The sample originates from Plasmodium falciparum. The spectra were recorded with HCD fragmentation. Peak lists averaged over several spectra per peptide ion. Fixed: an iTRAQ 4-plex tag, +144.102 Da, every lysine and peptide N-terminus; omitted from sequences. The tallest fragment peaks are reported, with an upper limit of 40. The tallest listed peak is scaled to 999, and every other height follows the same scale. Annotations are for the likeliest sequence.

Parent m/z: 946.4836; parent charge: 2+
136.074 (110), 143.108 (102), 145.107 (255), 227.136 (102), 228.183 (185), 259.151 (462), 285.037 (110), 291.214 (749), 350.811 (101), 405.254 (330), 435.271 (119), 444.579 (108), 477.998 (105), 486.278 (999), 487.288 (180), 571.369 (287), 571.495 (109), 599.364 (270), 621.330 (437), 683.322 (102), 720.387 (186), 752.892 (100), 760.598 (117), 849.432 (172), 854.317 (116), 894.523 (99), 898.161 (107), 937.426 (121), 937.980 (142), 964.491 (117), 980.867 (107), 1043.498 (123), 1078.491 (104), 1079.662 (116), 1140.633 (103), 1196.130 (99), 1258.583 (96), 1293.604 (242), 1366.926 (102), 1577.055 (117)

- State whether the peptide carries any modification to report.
  No reportable modification.

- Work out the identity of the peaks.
  291.214: y1; 405.254: y2; 621.330: y4; 720.387: y5; 849.432: y6; 964.491: y7; 1078.491: y8; 1293.604: y10; 259.151: b1; 486.278: b3; 599.364: b4; 1043.498: b8; 571.369: a4; 937.980: prec-NH3++; 145.107: cleaved tag; 487.288: b3 isotope

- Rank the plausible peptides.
  1. NLNISQNDEVSENK 0.99

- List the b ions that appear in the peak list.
  b1, b3, b4 and b8.